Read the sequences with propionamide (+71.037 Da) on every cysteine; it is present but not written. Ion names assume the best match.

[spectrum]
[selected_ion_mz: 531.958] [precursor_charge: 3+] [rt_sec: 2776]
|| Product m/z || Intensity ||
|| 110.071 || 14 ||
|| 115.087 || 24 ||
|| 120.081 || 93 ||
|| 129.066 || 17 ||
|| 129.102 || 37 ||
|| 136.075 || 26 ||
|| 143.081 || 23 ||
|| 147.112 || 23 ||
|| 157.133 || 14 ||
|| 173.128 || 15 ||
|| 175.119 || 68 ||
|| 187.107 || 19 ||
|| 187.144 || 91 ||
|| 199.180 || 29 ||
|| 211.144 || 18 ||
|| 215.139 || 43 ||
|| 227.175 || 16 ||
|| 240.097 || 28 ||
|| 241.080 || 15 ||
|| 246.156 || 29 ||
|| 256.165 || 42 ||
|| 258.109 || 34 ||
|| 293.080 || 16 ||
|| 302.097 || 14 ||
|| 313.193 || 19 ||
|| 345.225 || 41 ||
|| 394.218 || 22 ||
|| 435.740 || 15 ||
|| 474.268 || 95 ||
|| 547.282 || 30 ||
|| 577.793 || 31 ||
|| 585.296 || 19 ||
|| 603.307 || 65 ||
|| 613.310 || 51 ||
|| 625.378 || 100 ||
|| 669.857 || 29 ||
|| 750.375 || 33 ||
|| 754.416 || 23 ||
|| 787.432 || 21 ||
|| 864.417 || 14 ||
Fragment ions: 175.12 y1 +R; 625.38 y5; 313.19 y5 2+; 754.42 y6 +E; 577.79 y10 2+; 613.31 y11 2+ +A; 669.86 y12 2+ +L; 143.08 b2 +AA; 256.17 b3 +L; 115.09 a2; 240.10 internal AGE-H2O; 258.11 internal AGE; 302.10 internal GED
Interpretation: AALLAGEDVEPPQKR
ID confidence: 0.99
Cleavages seen: 7 of 14; Protein match: Zinc phosphodiesterase ELAC protein 2 (ELAC2, E1BDK7); Location: 746-760; Organism: Bos taurus; Measured neutral mass: 1592.852 Da

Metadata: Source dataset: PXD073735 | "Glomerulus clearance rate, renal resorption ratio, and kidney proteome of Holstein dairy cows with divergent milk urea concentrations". organism=Bos taurus. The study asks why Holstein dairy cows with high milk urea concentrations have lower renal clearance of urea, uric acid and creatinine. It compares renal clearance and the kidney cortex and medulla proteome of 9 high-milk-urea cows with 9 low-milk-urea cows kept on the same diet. Conditions of this sample: strain: German Holstein; material: kidney cortex and medulla; medium: total mixed ration, 15% crude protein. The proteins had been digested by trypsin. Data were collected on Q Exactive HF.